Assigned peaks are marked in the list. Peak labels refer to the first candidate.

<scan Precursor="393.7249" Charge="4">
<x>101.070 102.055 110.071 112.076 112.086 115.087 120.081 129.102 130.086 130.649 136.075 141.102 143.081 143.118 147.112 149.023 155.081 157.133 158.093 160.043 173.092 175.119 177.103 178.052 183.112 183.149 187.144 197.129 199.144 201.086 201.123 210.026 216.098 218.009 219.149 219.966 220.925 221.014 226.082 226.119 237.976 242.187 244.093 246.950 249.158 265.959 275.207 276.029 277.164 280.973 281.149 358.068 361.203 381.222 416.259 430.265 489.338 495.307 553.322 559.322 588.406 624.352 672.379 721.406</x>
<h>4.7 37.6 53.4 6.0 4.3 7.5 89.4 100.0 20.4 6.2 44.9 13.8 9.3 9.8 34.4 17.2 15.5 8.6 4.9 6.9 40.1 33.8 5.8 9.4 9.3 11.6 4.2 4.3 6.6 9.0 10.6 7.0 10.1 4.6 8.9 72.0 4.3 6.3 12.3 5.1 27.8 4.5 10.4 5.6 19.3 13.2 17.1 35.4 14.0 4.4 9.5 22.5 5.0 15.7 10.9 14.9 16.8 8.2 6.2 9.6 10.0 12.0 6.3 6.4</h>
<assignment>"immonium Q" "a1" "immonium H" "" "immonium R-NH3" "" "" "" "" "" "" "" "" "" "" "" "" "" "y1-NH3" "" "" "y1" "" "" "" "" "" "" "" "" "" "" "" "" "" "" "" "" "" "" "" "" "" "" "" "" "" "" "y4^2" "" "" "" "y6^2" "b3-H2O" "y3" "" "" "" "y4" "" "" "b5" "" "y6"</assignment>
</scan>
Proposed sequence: ELRPQQVPAHLQR (0.90)
Chemical formula: C68H114N24O19
Calculated mass: 1570.8692 Da
Error: +0.8 ppm
Bonds covered: 5 of 12
Neutral mass: 1570.870 Da
Order not shown by the fragments: E1-Q5, Q6-V7, P8-A9, L11-Q12

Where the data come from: Proteins were cut into peptides with trypsin. Source instrument: Orbitrap Fusion. Fragment m/z values are singly charged equivalents where a charge could be assigned, and as recorded otherwise.